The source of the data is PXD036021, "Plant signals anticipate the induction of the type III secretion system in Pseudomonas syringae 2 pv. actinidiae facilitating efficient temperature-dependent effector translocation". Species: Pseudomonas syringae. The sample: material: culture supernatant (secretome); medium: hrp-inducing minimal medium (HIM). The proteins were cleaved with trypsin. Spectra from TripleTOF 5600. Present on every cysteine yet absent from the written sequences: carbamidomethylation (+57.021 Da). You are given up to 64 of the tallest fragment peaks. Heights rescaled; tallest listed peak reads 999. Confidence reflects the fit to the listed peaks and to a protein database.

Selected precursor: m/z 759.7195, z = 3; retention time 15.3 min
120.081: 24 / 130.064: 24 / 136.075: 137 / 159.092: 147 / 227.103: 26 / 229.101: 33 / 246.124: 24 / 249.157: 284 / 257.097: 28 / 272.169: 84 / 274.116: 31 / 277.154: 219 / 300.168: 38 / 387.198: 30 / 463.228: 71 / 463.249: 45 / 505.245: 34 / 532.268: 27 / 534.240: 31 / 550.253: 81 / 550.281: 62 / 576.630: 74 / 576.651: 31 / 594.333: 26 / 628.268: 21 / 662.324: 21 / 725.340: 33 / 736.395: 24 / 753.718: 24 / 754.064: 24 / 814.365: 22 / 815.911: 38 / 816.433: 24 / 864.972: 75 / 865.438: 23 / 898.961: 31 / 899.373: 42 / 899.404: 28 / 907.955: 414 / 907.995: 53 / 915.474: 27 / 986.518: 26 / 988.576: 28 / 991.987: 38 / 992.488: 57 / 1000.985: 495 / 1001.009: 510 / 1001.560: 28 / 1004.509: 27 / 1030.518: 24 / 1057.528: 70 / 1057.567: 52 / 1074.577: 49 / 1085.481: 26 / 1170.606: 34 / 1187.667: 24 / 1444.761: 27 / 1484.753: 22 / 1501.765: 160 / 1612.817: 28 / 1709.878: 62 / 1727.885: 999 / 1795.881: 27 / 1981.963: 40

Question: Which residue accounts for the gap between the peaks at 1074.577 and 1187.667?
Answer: It works out to 113.090, which fits leucine or isoleucine (L/I) (residue mass 113.084).

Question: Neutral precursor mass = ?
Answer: From (m/z − 1.00728) × 3 we get 2276.137 Da.

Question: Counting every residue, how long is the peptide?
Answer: A total of 19 residues.

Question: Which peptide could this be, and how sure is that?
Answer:
- YLWSPEGQEIAANNYLRPR (very strong)

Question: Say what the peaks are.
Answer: y15 at 1727.89; y17^2 at 1001.01; y16^2 at 907.96; a2 at 249.16; b2 at 277.15; y13 at 1501.77; immonium W at 159.09; immonium Y at 136.08; y2 at 272.17; b4 at 550.25; b3 at 463.23; y18^2 at 1057.53; y15-18 at 1709.88; y17-17^2 at 992.49; y9-17 at 1057.57; y9 at 1074.58; y17-18^2 at 991.99; int. LW at 300.17; y14^2 at 815.91; y16-18^2 at 898.96; int. WS at 274.12; int. LWS at 387.20; y14-18 at 1612.82; y12 at 1444.76; y7-17 at 915.47; y8-17 at 986.52; int. PE at 227.10; y10^2 at 594.33; y10 at 1187.67; int. WS-28 at 246.12; precursor-18^3 at 753.72; y13-17 at 1484.75

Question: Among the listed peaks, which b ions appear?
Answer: b2, b3 and b4.

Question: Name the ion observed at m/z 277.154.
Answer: m/z: 277.154 | Ion: b2 | Description: the first 2 residues (YL), charge 1+

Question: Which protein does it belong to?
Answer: Sulfate ABC transporter substrate-binding protein (GIW73_24445, A0A9Q3X8F7), residues 268 to 286; it is shared, with other genes numbering 2.

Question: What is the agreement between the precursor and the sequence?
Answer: Calc. m/z 759.7185, error +1.3 ppm.